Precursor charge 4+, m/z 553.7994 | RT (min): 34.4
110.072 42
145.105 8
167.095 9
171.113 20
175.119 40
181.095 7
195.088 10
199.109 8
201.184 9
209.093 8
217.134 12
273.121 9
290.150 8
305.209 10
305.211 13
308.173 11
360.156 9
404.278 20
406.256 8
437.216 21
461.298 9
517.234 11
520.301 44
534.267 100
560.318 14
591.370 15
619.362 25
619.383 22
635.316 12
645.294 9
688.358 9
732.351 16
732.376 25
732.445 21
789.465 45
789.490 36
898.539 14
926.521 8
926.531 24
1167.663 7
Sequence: (itraq8)-TNVLGHLQQGGAPTPFDR 99%
Calculated monoisotopic mass: 2211.1703 Da
Precursor mass error: -0.8 ppm
Source protein: ATP-dependent 6-phosphofructokinase (PFKL, A0ABI7XWV2)
Precursor neutral mass: 2211.168 Da
Stretches of unproven order: L7-Q8, Q9-A12
Ion assignments: 534.267 y4, 789.465 b5, 520.301 b2, 110.072 immonium H, 175.119 y1, 619.362 b3, 732.376 y6, 926.531 b6, 437.216 y3, 732.445 b4, 171.113 int LG, 732.351 y14-NH3^2, 591.370 a3, 898.539 a6, 305.211 intact tag, 635.316 y5, 517.234 y4-NH3, 195.088 int GH, 360.156 int PFD, 273.121 y2-NH3, 290.150 y2, 406.256 b1, 199.109 int PT, 1167.663 b8, 181.095 int PT-H2O

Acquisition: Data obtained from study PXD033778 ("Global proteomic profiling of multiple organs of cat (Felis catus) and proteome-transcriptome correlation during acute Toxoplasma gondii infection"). Sample: Felis catus. Recorded for this sample: time: 7 days post-infection. The peptides come from proteins digested with trypsin. MS used: TripleTOF 5600.